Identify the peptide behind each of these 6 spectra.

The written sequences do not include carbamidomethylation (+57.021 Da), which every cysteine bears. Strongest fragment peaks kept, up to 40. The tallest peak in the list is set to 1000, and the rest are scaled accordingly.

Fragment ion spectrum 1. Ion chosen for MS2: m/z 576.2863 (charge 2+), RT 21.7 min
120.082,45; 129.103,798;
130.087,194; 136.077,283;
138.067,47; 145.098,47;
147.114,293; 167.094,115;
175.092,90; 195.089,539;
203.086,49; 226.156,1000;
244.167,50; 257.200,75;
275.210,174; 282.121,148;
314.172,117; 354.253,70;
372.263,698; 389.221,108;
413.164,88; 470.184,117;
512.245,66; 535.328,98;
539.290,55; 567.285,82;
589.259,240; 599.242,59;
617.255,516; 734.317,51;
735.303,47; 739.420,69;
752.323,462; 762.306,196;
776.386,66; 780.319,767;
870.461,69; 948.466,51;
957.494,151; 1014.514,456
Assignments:
147.114	y(1)
275.210	y(2)
372.263	y(3)
535.328	y(4)
739.420	y(6)
870.461	y(7)
957.494	y(8)
1014.514	y(9)
195.089	b(2)
282.121	b(3)
413.164	b(4)
470.184	b(5)
617.255	b(6)
780.319	b(7)
129.103	y(1)-18
130.087	y(1)-17
257.200	y(2)-18
354.253	y(3)-18
599.242	b(6)-18
762.306	b(7)-18
167.094	a(2)
589.259	a(6)
752.323	a(7)
567.285	precursor-18(2+)
226.156	internal PK
389.221	internal YPK
120.082	F immonium
136.077	Y immonium
Rank 1: HGSMGFYPKK, almost certain, 99%
Mods: none
Precursor mass error: -1.1 ppm
Share of listed intensity explained: 91%
Bonds covered: 9 of 9
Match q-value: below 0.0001
Protein: 60S ribosomal protein L3 (LOC113506956, A0A7E5WYP5)
Neutral mass: 1150.558 Da
Residues whose order the peaks leave open: none

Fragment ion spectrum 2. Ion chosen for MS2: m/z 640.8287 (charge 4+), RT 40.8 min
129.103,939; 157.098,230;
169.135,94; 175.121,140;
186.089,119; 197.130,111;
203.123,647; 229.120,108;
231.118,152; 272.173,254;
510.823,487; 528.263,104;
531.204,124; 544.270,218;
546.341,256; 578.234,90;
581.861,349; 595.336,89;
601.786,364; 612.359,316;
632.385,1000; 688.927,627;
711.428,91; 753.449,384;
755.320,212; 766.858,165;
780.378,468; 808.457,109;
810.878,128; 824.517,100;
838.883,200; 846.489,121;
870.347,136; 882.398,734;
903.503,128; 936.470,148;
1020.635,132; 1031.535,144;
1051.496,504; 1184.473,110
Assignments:
175.121	y(1)
272.173	y(2)
612.359	y(5)
711.428	y(6)
824.517	y(7)
1020.635	y(9)
510.823	y(9)(2+)
546.341	y(10)(2+)
581.861	y(11)(2+)
632.385	y(12)(2+)
688.927	y(13)(2+)
753.449	y(14)(2+)
903.503	y(17)(2+)
755.320	b(7)
870.347	b(8)
1184.473	b(11)
595.336	y(5)-17
578.234	b(6)-64
169.135	internal PV-28
186.089	internal GQ
197.130	internal PV
229.120	internal ID
Rank 1: HM(+15.99)DGGQIDGQEITAAPVLVPSRPR, almost certain, 99%
Mods: oxidation on M2
Precursor mass error: -0.3 ppm
Share of listed intensity explained: 49%
Bonds covered: 13 of 23
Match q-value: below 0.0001
Protein: RNA-binding protein with serine-rich domain 1-A-like isoform X1 (LOC113498912, A0A7E5W2Y7)
Neutral mass: 2559.286 Da
Residues whose order the peaks leave open: H1-I7, G9-Q10, P16-V17, P20-R22

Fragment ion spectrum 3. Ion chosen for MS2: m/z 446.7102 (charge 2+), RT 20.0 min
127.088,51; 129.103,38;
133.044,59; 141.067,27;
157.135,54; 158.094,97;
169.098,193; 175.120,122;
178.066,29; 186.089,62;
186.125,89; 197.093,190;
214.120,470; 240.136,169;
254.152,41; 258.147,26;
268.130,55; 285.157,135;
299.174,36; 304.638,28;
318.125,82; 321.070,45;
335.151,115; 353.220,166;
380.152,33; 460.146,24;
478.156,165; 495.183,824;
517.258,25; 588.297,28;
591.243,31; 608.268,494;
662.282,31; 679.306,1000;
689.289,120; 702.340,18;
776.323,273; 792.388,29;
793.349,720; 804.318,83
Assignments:
175.120	y(1)
335.151	y(2)
495.183	y(3)
608.268	y(4)
304.638	y(4)(2+)
679.306	y(5)
793.349	y(6)
214.120	b(2)
285.157	b(3)
158.094	y(1)-17
318.125	y(2)-17
478.156	y(3)-17
591.243	y(4)-17
662.282	y(5)-17
776.323	y(6)-17
197.093	b(2)-17
268.130	b(3)-17
186.125	a(2)
186.089	internal NA
299.174	internal NAL
321.070	internal CC
133.044	C(cam) immonium
Rank 1: VNALCCR, almost certain, 99%
Mods: only the fixed ones
Precursor mass error: +0.4 ppm
Share of listed intensity explained: 82%
Bonds covered: 6 of 6
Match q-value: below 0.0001
Protein: WD repeat-containing protein 26 (LOC113497806, A0A7E5VZ16)
Neutral mass: 891.406 Da
Residues whose order the peaks leave open: none

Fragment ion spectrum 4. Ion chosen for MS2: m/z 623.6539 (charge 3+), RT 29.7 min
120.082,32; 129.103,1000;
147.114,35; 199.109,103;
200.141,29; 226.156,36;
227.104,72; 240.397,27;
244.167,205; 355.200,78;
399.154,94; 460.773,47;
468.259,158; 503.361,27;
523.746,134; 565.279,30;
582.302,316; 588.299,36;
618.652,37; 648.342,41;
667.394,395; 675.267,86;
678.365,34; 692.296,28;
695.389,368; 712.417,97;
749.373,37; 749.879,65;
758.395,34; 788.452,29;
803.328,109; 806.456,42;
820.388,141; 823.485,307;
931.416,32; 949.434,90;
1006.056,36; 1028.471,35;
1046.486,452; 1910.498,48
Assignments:
147.114	y(1)
244.167	y(2)
648.342	y(5)
820.388	y(7)
949.434	y(8)
1046.486	y(9)
523.746	y(9)(2+)
468.259	b(4)
582.302	b(5)
695.389	b(6)
823.485	b(7)
460.773	b(8)(2+)
749.373	b(13)(2+)
129.103	y(1)-18
226.156	y(2)-18
355.200	y(3)-17
931.416	y(8)-18
1028.471	y(9)-18
565.279	b(5)-17
678.365	b(6)-17
806.456	b(7)-17
667.394	a(6)
199.109	internal PE-28
227.104	internal PE
399.154	internal PEGD
675.267	internal PEGDFE
120.082	F immonium
749.879	b(13)(2+) iso1
Rank 1: RPVDNLKPEGDFEQPK, almost certain, 99%
Mods: none
Precursor mass error: -1.6 ppm
Share of listed intensity explained: 89%
Bonds covered: 10 of 15
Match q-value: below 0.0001
Protein: Titin isoform X1 (LOC113495447, A0A7E5VNR1)
Neutral mass: 1867.940 Da
Residues whose order the peaks leave open: R1-D4, G10-D11, F12-E13

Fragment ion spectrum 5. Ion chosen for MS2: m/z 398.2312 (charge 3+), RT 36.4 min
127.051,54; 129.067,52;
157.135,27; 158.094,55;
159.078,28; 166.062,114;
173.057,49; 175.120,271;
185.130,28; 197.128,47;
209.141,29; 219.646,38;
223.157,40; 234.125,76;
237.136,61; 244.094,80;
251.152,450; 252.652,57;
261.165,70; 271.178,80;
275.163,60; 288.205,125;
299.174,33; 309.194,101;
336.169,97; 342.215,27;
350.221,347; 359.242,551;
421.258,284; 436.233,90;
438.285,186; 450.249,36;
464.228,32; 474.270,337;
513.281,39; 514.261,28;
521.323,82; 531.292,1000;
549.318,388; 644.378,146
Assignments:
175.120	y(1)
288.205	y(2)
359.242	y(3)
474.270	y(4)
531.292	y(5)
644.378	y(6)
251.152	b(2)
350.221	b(3)
421.258	b(4)
549.318	b(5)
275.163	b(5)(2+)
158.094	y(1)-17
271.178	y(2)-17
342.215	y(3)-17
513.281	y(5)-18
514.261	y(5)-17
223.157	a(2)
521.323	a(5)
157.135	internal AL-28
173.057	internal GD
185.130	internal AL
209.141	internal HV-28
237.136	internal HV
244.094	internal GDA
299.174	internal VAQ
436.233	internal HVAQ
Rank 1: IHVAQIGDALR, almost certain, 99%
Mods: none
Precursor mass error: -0.5 ppm
Share of listed intensity explained: 83%
Bonds covered: 9 of 10
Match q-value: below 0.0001
Protein: Myosin-2 essential light chain isoform X1 (LOC113506308, A0A7E5WVS6)
Neutral mass: 1191.672 Da
Residues whose order the peaks leave open: I1-H2

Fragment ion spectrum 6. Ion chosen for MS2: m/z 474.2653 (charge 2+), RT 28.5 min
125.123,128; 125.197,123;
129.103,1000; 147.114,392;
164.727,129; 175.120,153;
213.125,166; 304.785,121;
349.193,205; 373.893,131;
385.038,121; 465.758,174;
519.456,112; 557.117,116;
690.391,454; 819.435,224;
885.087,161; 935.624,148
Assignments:
147.114	y(1)
349.193	y(3)
690.391	y(6)
819.435	y(7)
129.103	y(1)-18
465.758	precursor-17(2+)
Rank 1: KEILDAMK, almost certain, 98%
Mods: none
Precursor mass error: +0.3 ppm
Share of listed intensity explained: 60%
Bonds covered: 4 of 7
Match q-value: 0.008
Protein: Protein enabled (LOC113505047, A0A7E5WRE6)
Neutral mass: 946.516 Da
Residues whose order the peaks leave open: I3-D5, A6-M7

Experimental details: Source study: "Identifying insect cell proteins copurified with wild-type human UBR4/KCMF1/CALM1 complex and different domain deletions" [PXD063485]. The sample originates from Trichoplusia ni. The digestion used trypsin. Instrument used: Orbitrap Exploris 480. Fragmentation used: HCD.